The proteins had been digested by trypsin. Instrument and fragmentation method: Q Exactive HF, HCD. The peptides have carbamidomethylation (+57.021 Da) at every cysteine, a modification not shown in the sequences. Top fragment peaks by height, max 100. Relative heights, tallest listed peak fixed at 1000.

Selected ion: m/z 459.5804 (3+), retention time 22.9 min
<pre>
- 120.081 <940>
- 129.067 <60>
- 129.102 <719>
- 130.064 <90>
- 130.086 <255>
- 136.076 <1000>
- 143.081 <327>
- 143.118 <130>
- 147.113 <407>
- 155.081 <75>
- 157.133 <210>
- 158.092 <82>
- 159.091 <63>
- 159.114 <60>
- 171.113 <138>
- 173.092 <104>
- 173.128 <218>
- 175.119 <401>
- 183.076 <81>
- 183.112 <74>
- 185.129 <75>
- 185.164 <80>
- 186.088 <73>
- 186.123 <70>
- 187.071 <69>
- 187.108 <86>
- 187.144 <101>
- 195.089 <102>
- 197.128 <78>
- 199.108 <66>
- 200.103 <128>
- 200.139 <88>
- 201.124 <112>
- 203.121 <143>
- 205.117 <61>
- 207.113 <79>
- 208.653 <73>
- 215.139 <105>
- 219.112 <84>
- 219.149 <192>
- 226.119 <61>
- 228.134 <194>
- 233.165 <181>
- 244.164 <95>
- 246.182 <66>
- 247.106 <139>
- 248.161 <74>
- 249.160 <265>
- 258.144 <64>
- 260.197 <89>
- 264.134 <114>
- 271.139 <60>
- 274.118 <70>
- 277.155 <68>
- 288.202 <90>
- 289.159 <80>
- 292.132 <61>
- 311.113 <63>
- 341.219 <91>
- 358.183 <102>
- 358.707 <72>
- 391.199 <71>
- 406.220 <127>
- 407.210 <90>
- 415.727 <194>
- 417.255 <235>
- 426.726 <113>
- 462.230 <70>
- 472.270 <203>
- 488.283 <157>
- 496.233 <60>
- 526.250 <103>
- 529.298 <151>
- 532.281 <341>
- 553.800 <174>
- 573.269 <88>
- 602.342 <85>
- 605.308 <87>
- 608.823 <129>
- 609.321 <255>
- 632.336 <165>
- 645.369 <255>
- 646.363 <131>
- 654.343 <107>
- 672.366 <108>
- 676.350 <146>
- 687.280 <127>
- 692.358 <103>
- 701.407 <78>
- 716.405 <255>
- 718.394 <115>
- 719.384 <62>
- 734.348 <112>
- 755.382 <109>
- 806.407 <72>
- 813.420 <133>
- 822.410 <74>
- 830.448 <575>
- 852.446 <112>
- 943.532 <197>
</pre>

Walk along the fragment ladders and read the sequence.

The precursor ion (m/z 459.5804, charge 3+) has a neutral mass of 1375.719 Da.

Series: y; read from: C-terminus; start: water plus a proton (19.018):
y1 175.119: +156.101 = R
y2 289.159: +114.040 = N
y3 417.255: +128.096 = K
y4 532.281: +115.026 = D
y5 645.369: +113.088 = L/I
y6 716.405: +71.036 = A
y7 830.448: +114.043 = N
y8 943.532: +113.084 = L/I
Remaining mass between the last y ion and MH+: 433.19 = a gap that this step does not resolve

Here is the b series, read from the N-terminus and starting from a proton (1.007):
b2 143.081: +142.074 = perhaps A + A
b3 271.139: +128.058 = Q

Between the cleavages of b 271.139 and y 943.532, by the precursor mass: 163.06 = Y

Partial sequence: <142.074>QYLNALDKNR. Mass does not tell L from I, so L stands for either.

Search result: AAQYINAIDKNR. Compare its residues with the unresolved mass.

- AA: calculated 142.074, observed 142.074
Peptide mass: 1375.721 Da (calculated).

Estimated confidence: 0.99
Matched peaks:
| m/z | ion |
|---|---|
| 136.076 | imm. Y |
| 143.081 | b2 |
| 158.092 | y1-NH3 |
| 175.119 | y1 |
| 271.139 | b3 |
| 289.159 | y2 |
| 358.707 | y6^2 |
| 391.199 | int YIN |
| 407.210 | y7-NH3^2 |
| 415.727 | y7^2 |
| 417.255 | y3 |
| 472.270 | y8^2 |
| 532.281 | y4 |
| 553.800 | y9^2 |
| 608.823 | y10-H2O^2 |
| 609.321 | y10-NH3^2 |
| 645.369 | y5 |
| 716.405 | y6 |
| 813.420 | y7-NH3 |
| 830.448 | y7 |
| 943.532 | y8 |